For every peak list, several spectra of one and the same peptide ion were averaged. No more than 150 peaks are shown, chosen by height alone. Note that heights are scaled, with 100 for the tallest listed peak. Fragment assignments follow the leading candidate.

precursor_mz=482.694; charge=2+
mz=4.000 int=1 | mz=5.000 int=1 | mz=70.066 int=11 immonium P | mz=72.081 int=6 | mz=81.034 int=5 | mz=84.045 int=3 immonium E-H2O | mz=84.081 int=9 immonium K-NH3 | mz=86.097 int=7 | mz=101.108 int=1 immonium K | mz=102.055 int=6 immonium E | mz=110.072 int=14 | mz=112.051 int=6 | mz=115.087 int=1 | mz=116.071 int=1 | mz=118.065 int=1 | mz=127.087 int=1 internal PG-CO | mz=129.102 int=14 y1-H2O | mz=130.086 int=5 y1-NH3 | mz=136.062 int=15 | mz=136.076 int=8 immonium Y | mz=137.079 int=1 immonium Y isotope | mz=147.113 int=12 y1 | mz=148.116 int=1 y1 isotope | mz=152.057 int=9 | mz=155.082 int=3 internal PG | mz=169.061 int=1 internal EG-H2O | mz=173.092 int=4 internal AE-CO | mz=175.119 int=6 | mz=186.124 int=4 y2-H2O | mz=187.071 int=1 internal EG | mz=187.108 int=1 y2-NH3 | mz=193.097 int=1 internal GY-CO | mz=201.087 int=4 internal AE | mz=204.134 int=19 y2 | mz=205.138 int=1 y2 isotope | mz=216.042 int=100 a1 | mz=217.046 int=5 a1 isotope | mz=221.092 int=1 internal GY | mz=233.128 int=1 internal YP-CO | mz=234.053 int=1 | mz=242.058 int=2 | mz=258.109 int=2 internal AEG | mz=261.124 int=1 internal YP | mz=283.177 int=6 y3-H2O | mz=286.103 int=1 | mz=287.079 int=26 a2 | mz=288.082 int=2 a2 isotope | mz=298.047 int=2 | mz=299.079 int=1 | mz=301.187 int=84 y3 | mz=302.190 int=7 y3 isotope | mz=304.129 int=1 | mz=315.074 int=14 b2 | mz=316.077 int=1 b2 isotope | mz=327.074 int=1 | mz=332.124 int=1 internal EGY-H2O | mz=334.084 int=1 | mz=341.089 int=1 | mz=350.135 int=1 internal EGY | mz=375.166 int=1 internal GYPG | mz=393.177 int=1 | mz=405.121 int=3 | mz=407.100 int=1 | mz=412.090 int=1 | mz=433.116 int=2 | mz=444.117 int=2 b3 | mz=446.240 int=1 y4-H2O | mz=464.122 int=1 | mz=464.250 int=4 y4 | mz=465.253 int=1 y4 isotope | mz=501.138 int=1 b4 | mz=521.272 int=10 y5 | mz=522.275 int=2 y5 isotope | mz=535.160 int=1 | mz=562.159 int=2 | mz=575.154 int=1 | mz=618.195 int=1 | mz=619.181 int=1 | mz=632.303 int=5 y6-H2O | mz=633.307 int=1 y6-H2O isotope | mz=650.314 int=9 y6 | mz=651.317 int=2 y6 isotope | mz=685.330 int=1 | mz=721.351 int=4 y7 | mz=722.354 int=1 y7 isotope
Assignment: Y(ph)AEGYPGK
Match confidence: 0.99
PTMs: phosphorylation on Y1 | Formula: C41H58N9O16P | Theoretical neutral mass: 963.3739 Da

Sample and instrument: The sample analysed here came from Escherichia coli. The data were collected using HCD fragmentation.